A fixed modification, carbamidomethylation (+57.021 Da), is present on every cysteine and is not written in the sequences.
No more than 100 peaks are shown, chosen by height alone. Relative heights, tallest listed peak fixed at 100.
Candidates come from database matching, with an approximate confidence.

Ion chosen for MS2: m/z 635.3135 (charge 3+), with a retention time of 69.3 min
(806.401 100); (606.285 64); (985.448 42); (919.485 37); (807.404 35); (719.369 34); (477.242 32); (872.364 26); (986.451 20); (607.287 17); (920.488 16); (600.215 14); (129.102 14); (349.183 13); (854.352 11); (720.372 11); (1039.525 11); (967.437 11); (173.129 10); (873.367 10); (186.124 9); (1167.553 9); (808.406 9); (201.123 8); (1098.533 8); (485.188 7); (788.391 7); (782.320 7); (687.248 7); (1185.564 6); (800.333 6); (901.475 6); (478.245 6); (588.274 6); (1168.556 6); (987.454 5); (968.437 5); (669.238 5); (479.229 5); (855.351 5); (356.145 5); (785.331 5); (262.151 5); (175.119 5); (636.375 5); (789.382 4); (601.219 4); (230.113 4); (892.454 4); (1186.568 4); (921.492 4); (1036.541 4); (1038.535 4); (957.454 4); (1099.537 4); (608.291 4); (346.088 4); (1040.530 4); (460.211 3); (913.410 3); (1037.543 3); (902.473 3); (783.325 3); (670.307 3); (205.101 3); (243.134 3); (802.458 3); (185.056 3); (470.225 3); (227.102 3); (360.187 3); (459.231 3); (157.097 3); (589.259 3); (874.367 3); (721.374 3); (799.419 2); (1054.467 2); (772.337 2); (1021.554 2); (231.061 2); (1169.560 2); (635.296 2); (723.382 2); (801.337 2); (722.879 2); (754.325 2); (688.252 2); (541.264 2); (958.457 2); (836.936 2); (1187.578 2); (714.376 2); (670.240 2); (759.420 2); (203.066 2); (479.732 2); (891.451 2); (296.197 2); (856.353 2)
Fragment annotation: y1 +R (175.12); y2 +S (262.15); y3 +S (349.18); y4 +Q (477.24); y5 +E (606.29); y6 +L (719.37); y6++ (360.19); y7 +S (806.40); y8 +L (919.49); b2 +GK (186.12); b5 +PEE (541.26); b6 +E (670.31); b7 +D (785.33); b8 +S (872.36); b9 +I (985.45); b10 +L (1098.53); b11 +S (1185.56); y4-H2O (459.23); y4-NH3 (460.21); y5-H2O (588.27); y5-NH3 (589.26); y7-H2O (788.39); y8-H2O (901.48); b8-H2O (854.35); b9-H2O (967.44); b11-H2O (1167.55); a9 (957.45); int SI-CO (173.13); int DS-H2O (185.06); int SI (201.12); int DS (203.07); int PE (227.10); int LE (243.13); int PEE (356.15); int PEEE (485.19); int PEEED (600.22); int PEEEDS (687.25); y4 13C (478.25); int PEEED 13C (601.22); y5 13C (607.29); y5 13C2 (608.29); int PEEEDS 13C (688.25); y6 13C (720.37); y6 13C2 (721.37); y7 13C (807.40); y7 13C2 (808.41); b8-H2O 13C (855.35); b8-H2O 13C2 (856.35); b8 13C (873.37); b8 13C2 (874.37); y8-H2O 13C (902.47); y8 13C (920.49); y8 13C2 (921.49); a9 13C (958.46); b9-H2O 13C (968.44); b9 13C (986.45); b9 13C2 (987.45); b10 13C (1099.54); b11-H2O 13C (1168.56); b11-H2O 13C2 (1169.56); b11 13C (1186.57); b11 13C2 (1187.58)
Candidates, best first: {"GKPEEEDSILSLEQSSR": 0.98}
PTMs: none | Chemical formula: C78H130N22O33 | Intensity explained: 84% | Cleavages seen: 13 of 16 | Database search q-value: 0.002 | Observed mass: 1902.919 Da | Specificity: one end was not made by the enzyme | Stretches of unproven order: G1-K2, P3-E5

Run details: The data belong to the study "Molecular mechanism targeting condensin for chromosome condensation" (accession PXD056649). Derived from Saccharomyces cerevisiae. Sample details: material: recombinant full-length Sgo1 with condensin holo-complex; treatment: BS3 crosslinking; extract: gel band, GluC then trypsin digest. Digestion was done with trypsin. Spectrometer: Orbitrap Fusion Lumos.